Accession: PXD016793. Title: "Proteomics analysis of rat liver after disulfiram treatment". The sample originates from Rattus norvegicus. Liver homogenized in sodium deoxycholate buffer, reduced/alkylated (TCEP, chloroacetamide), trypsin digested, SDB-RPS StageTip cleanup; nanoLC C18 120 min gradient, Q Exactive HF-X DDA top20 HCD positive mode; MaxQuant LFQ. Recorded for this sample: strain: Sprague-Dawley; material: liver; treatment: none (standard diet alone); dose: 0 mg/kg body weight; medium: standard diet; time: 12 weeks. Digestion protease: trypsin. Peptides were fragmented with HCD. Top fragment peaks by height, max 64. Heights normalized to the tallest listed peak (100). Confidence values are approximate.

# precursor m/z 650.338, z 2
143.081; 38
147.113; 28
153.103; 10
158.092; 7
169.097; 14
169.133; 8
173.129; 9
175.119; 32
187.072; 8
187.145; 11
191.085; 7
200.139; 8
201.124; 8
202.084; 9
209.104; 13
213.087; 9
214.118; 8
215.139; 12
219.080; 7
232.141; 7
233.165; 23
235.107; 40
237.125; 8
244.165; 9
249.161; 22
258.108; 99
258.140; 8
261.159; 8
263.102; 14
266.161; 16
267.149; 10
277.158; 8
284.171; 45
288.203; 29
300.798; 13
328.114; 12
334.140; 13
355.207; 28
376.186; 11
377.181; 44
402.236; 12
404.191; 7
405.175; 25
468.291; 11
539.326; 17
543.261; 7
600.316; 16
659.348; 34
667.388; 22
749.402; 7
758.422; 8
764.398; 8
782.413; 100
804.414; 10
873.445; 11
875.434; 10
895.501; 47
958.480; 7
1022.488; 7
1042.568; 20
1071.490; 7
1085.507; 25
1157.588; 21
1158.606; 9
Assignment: AADFIDQALAHK (prob. 99%)
Modified residues: none
Cleavages seen: 10 of 11
Observed mass: 1298.661 Da
Peak assignments: 147.113: y1; 284.171: y2; 355.207: y3; 468.291: y4; 539.326: y5; 667.388: y6; 782.413: y7; 895.501: y8; 1042.568: y9; 1157.588: y10; 143.081: b2; 258.108: b3; 405.175: b4; 266.161: y2-18; 267.149: y2-17; 764.398: y7-18; 377.181: a4; 187.072: int. AD; 209.104: int. AH; 233.165: int. FI-28; 235.107: int. DF-28; 261.159: int. FI; 263.102: int. DF; 334.140: int. ADF; 376.186: int. DFI